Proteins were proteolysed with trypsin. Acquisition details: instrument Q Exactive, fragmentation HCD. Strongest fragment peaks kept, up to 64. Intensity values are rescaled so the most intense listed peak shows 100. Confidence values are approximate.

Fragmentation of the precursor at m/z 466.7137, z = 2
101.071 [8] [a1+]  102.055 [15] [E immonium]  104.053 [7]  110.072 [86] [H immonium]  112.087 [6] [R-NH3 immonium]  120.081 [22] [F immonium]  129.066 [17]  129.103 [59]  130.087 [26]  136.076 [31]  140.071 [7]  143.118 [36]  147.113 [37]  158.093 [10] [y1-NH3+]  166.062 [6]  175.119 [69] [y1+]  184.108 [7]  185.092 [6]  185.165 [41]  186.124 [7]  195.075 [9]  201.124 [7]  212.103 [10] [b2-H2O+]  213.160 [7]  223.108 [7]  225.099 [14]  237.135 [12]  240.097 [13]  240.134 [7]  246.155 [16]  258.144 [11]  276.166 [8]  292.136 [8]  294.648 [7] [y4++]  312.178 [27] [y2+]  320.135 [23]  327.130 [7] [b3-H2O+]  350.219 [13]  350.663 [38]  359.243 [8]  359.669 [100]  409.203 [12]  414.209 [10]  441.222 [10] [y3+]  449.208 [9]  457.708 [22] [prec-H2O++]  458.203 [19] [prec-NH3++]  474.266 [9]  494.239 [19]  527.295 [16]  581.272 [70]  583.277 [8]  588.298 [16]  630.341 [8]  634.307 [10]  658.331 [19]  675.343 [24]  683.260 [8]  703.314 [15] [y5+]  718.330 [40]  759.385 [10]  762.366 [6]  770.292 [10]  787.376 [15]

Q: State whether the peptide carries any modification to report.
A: Modifications to report: none.

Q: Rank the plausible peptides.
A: QTDFEHR
Est. probability: 99%
Likely interfering peptide: IVHSSMTR [z=2] - 213.16 is b2+ | 276.17 is y2+ | 350.22 is b3+ | 494.24 is y4+ | 581.27 is y5+ | 718.33 is y6+